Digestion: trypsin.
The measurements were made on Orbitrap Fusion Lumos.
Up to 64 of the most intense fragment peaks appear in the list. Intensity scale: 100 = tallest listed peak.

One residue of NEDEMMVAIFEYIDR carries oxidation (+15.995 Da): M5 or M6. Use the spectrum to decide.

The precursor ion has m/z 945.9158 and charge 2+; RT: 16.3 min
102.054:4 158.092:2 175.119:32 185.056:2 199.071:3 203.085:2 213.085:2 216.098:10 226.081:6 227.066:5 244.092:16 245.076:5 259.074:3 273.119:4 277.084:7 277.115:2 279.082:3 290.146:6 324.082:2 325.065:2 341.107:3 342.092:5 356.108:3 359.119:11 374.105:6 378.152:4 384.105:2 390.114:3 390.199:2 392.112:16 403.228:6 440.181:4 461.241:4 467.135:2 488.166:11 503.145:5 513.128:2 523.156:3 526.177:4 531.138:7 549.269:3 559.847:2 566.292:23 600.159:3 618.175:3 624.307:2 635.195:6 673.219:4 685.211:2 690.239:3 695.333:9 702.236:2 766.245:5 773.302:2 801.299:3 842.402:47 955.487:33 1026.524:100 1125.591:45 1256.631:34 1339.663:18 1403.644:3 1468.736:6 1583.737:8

NEDEM(ox)MVAIFEYIDR, modified at M5. A modification at M5 accounts for b(5) at 635.195 and y(10) at 1256.631, whereas one at M6 does not.

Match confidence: firm
Marked peaks: 102.054 Imm-E, 158.092 y(1)-17, 175.119 y(1), 216.098 a(2), 226.081 b(2)-18, 227.066 b(2)-17, 244.092 b(2), 245.076 internal ED, 259.074 internal EM(ox)-18, 273.119 y(2)-17, 277.084 internal EM(ox), 277.115 internal FE, 279.082 internal M(ox)M, 290.146 y(2), 341.107 b(3)-18, 342.092 b(3)-17, 359.119 b(3), 378.152 internal M(ox)MV, 390.199 internal IFE, 392.112 internal DEM(ox), 403.228 y(3), 440.181 internal FEY, 461.241 internal AIFE, 488.166 b(4), 549.269 y(4)-17, 566.292 y(4), 618.175 b(5)-17, 635.195 b(5), 695.333 y(5), 702.236 b(6)-64, 842.402 y(6), 955.487 y(7), 1026.524 y(8), 1125.591 y(9), 1256.631 y(10), 1339.663 y(11)-64, 1583.737 y(13)-64